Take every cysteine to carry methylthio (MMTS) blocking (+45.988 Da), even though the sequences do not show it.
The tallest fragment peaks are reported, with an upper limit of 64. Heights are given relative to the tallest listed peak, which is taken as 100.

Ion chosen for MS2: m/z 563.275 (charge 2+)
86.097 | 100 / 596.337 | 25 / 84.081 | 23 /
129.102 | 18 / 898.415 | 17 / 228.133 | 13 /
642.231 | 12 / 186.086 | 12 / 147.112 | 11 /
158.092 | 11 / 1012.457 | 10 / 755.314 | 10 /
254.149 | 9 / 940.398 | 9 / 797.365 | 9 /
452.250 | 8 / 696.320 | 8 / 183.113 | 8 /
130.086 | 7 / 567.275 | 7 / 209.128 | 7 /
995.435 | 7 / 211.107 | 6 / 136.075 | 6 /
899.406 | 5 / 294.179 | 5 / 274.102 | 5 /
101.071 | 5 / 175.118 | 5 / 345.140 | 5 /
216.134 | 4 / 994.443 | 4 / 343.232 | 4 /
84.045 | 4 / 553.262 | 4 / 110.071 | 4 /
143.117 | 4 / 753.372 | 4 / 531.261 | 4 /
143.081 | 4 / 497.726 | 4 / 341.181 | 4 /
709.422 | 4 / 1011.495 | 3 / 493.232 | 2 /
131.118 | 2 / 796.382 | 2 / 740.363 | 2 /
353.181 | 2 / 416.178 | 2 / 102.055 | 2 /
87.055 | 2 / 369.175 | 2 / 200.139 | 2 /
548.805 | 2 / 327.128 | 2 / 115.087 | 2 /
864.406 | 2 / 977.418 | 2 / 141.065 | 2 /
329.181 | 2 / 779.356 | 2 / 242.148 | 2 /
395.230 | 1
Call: INTTEDGTFK, almost certain, 99%
Molecular formula: C48H76N12O19
Monoisotopic mass: 1124.5350 Da
Explained intensity: 59%
Cleavages seen: 9 of 9
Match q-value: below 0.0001
Protein match: Chitin synthase 1 (CHS1, P08004)
Taxon: Saccharomyces cerevisiae
Neutral mass: 1124.535 Da
Residues whose order the peaks leave open: none
Matched peaks:
86.097 | 100 (imm(L/I)) / 596.337 | 25 (none) / 84.081 | 23 (imm(K-17)) /
129.102 | 18 (y1-18) / 898.415 | 17 (y8) / 228.133 | 13 (b2) /
642.231 | 12 (none) / 186.086 | 12 (none) / 147.112 | 11 (y1) /
158.092 | 11 (none) / 1012.457 | 10 (y9) / 755.314 | 10 (none) /
254.149 | 9 (none) / 940.398 | 9 (none) / 797.365 | 9 (y7) /
452.250 | 8 (y4) / 696.320 | 8 (y6) / 183.113 | 8 (none) /
130.086 | 7 (y1-17) / 567.275 | 7 (y5) / 209.128 | 7 (none) /
995.435 | 7 (y9-17) / 211.107 | 6 (b2-17) / 136.075 | 6 (none) /
899.406 | 5 (none) / 294.179 | 5 (y2) / 274.102 | 5 (DGT internal) /
101.071 | 5 (none) / 175.118 | 5 (none) / 345.140 | 5 (none) /
216.134 | 4 (none) / 994.443 | 4 (y9-18) / 343.232 | 4 (none) /
84.045 | 4 (imm(E-18)) / 553.262 | 4 (none) / 110.071 | 4 (none) /
143.117 | 4 (none) / 753.372 | 4 (none) / 531.261 | 4 (none) /
143.081 | 4 (none) / 497.726 | 4 (y9-18^2+) / 341.181 | 4 (none) /
709.422 | 4 (none) / 1011.495 | 3 (none) / 493.232 | 2 (none) /
131.118 | 2 (none) / 796.382 | 2 (none) / 740.363 | 2 (none) /
353.181 | 2 (none) / 416.178 | 2 (none) / 102.055 | 2 (imm(E)) /
87.055 | 2 (imm(N)) / 369.175 | 2 (none) / 200.139 | 2 (a2) /
548.805 | 2 (none) / 327.128 | 2 (none) / 115.087 | 2 (none) /
864.406 | 2 (none) / 977.418 | 2 (none) / 141.065 | 2 (none) /
329.181 | 2 (b3) / 779.356 | 2 (y7-18) / 242.148 | 2 (none) /
395.230 | 1 (y3)
Likely also present: NAGQICSSGSR/2 at m/z 563.24, with y1 175.118, b2 186.086, y5 493.232, y6 642.231, y7 755.314, y9 940.398

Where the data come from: Organism of origin: Saccharomyces cerevisiae. Sample conditions: material: whole cell lysate, affinity pulldown eluate; medium: YPD; time: mid-exponential phase. Proteolytic enzyme: trypsin. MS/MS acquired on Q Exactive.